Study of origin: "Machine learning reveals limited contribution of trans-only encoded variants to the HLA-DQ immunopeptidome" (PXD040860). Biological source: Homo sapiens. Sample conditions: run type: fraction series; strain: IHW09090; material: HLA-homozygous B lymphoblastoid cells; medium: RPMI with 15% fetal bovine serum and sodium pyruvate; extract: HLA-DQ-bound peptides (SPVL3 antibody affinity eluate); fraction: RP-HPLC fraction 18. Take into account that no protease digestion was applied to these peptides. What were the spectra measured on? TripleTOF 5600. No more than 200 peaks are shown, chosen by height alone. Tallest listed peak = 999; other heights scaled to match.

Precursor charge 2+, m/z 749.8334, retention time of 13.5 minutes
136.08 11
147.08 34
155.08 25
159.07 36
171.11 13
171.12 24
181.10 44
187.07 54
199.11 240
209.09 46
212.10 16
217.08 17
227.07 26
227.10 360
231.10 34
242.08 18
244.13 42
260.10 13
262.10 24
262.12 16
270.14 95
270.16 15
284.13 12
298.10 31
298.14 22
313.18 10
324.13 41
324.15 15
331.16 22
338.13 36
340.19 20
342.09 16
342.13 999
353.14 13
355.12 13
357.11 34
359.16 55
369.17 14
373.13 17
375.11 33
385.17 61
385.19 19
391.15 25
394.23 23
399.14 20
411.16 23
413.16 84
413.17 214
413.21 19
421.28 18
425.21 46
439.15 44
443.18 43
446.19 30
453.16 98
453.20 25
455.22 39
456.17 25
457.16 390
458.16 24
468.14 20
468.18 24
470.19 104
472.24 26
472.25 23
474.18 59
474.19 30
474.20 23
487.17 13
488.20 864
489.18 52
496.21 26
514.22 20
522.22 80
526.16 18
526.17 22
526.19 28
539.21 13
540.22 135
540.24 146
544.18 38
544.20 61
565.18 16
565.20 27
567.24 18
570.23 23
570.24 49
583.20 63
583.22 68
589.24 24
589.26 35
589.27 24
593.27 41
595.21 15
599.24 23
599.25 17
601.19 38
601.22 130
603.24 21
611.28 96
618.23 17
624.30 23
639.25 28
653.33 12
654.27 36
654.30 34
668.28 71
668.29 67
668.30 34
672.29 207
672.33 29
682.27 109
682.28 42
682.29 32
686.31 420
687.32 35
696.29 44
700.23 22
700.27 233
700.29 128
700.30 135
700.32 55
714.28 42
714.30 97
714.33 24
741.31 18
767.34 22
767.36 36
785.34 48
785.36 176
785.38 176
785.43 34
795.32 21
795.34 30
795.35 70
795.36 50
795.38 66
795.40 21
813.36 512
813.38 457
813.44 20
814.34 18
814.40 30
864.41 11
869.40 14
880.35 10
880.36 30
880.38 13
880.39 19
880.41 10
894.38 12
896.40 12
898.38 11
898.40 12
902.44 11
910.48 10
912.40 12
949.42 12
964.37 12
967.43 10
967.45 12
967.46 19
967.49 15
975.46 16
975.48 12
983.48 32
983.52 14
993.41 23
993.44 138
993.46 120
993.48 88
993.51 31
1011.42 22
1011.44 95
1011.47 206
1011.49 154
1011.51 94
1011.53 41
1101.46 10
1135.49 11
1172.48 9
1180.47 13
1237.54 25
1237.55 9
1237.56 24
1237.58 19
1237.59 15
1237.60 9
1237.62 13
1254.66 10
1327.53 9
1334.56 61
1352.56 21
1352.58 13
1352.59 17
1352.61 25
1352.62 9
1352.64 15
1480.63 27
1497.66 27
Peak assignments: y2 +AG (147.08), y3 +D (262.10), y4 +E (391.15), y5 +P (488.20), y6 +T (589.26), y7 +P (686.31), y8 +V (785.38), b3 +IPE (340.19), b4 +D (455.22), b5 +D (570.24), b7 +SG (714.30), b8 +V (813.36), b10 +PT (1011.47), b12 +PE (1237.54), b13 +D (1352.61), y4-18 (373.13), y5-18 (470.19), y7-18 (668.29), y8-18 (767.36), b6-18 (639.25), b7-18 (696.29), b8-18 (795.35), b10-18 (993.46), b13-18 (1334.56), precursor-17^2 (741.31), internal SGV (244.13), internal PED (342.13), internal DSGV (359.16), internal PEDA (413.17), internal PTPE (425.21), internal TPED (443.18), internal PEDD (457.16), internal PEDDS (544.20), internal PEDDSG (601.22), internal PEDD isotope (458.16), y7 isotope (687.32)
Best hit: IPEDDSGVPTPEDAG
Conf.: 99%
PTMs: none
Chemical formula: C62H95N15O28
Calculated mass: 1497.6471 Da
Bonds covered: 10 of 14
From protein: SAM and SH3 domain-containing protein 3 (SASH3, O75995)
Protein's organism: Homo sapiens
Order not fixed by the main ion series: I1-E3, S6-G7, A14-G15